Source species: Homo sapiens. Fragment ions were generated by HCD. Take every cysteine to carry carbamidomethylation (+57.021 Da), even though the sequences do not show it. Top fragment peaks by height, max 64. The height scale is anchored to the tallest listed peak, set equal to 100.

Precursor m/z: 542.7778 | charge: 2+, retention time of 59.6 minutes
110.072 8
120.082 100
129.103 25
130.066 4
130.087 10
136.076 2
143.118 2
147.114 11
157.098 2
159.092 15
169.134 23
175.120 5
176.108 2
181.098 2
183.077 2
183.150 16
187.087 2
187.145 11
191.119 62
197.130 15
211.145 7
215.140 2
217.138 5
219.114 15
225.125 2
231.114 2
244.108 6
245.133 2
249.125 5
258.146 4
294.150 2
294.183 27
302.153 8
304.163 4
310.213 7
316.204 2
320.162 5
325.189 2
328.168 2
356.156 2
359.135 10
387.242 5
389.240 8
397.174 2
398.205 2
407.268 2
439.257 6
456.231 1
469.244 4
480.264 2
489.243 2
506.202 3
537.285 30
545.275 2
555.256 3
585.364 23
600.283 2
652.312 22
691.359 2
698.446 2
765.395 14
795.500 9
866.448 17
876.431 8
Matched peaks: 147.114 [y1 +K], 294.183 [y2 +F], 480.264 [y3 +W], 537.285 [y4 +G], 652.312 [y5 +D], 765.395 [y6 +L], 866.448 [y7 +T], 219.114 [b2 +AF], 320.162 [b3 +T], 129.103 [y1-H2O], 130.087 [y1-NH3], 302.153 [b3-H2O], 191.119 [a2], 187.145 [int. TL-CO], 197.130 [int. TL-H2O], 215.140 [int. TL], 231.114 [int. FT-H2O], 244.108 [int. GW], 249.125 [int. FT], 359.135 [int. DGW], 120.082 [Imm-F], 159.092 [Imm-W]
Candidate: AFTLDGWFK
Reliability: secure
Elemental formula: C54H73N11O13
Theoretical neutral mass: 1083.5389 Da
Precursor error: +1.9 ppm
Bond coverage: 7 of 8
From protein: Malonate--CoA ligase ACSF3, mitochondrial (ACSF3, Q4G176)
Organism: Homo sapiens
Measured neutral mass: 1083.541 Da
Stretches of unproven order: A1-F2
Apparently also in the isolation window: LMVSGSAALPLPVLEK (3+, m/z 542.32): 245.133 [b2], 389.240 [y3], 585.364 [y5], 698.446 [y6], 795.500 [y7]